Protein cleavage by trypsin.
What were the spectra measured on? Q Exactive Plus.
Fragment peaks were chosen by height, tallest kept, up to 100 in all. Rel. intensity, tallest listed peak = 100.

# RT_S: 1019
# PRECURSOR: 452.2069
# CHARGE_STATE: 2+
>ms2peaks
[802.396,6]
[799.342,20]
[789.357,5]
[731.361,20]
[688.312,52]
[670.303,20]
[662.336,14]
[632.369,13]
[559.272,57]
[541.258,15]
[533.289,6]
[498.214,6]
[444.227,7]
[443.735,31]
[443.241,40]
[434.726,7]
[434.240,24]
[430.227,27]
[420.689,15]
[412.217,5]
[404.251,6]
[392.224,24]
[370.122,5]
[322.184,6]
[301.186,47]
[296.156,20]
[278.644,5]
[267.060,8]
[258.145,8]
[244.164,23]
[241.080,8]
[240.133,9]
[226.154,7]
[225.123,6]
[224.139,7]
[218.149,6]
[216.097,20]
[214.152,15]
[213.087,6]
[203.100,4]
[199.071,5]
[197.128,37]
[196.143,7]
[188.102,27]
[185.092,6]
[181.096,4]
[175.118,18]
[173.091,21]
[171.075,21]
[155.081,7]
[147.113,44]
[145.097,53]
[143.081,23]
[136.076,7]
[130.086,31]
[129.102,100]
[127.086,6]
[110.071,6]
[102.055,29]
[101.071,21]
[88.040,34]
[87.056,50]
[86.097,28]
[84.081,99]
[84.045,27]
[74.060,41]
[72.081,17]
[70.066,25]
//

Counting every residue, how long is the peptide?
8 residues.

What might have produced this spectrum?
NTEEEGPK, high

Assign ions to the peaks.
y1+ = 147.113, y2+ = 244.164, y3+ = 301.186, y4+ = 430.227, y5+ = 559.272, y6+ = 688.312, y7+ = 789.357, b2+ = 216.097, y1-H2O+ = 129.102, y1-NH3+ = 130.086, y2-H2O+ = 226.154, y4-H2O+ = 412.217, y5-H2O+ = 541.258, y6-H2O+ = 670.303, b2-NH3+ = 199.071, a1+ = 87.056, a2+ = 188.102, P immonium = 70.066, T immonium = 74.060, E-H2O immonium = 84.045, K-NH3 immonium = 84.081, E immonium = 102.055

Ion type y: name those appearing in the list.
y1, y2, y3, y4, y5, y6 and y7.

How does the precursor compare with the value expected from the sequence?
Theory gives m/z 452.2063; the error is then +1.2 ppm.

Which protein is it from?
Bcl-2-associated transcription factor 1 (Bclaf1, Q8K019), residues 428 to 435.

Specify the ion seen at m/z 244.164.
At m/z 244.164: y2+, corresponding to the last 2 residues (PK), charge 1+.